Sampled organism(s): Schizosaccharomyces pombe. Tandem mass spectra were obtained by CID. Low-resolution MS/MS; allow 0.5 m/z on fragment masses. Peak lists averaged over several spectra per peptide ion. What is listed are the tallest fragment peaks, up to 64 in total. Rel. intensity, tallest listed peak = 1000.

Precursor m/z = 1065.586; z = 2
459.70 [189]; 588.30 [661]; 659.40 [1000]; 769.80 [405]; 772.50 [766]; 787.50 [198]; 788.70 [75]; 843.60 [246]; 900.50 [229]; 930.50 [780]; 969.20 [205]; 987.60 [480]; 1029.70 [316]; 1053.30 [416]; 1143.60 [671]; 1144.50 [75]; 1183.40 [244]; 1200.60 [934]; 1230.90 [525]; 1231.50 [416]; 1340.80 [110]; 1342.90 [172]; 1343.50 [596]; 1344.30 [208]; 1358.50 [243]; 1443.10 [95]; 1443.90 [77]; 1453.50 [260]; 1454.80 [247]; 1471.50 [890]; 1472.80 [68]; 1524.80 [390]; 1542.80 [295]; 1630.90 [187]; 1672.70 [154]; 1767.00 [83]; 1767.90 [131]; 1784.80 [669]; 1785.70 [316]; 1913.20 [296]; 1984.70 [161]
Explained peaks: [(588.30, "y5"), (659.40, "y6"), (772.50, "y7"), (843.60, "y8"), (930.50, "y9"), (1029.70, "y10"), (1143.60, "y11"), (1230.90, "y12"), (1343.50, "y13"), (1630.90, "y16"), (787.50, "b8"), (900.50, "b9"), (987.60, "b10"), (1200.60, "b12"), (1358.50, "b14"), (1542.80, "b16"), (1784.80, "b18"), (1913.20, "b19"), (1183.40, "b12-NH3"), (1340.80, "b14-H2O"), (1454.80, "b15-NH3"), (1524.80, "b16-H2O"), (1767.00, "b18-H2O"), (1767.90, "b18-NH3"), (1144.50, "y11+i"), (1344.30, "y13+i"), (1785.70, "b18+i")]
Sequence: DLSALSTVLSNVSAIAELQAK - near certain, 99%
Mods: none | Molecular formula: C92H160N24O33 | Theoretical neutral mass: 2129.1580 Da | Matched intensity: 75% | Species: Schizosaccharomyces pombe | Order not fixed by the main ion series: D1-L5, S6-V8, E17-L18, A20-K21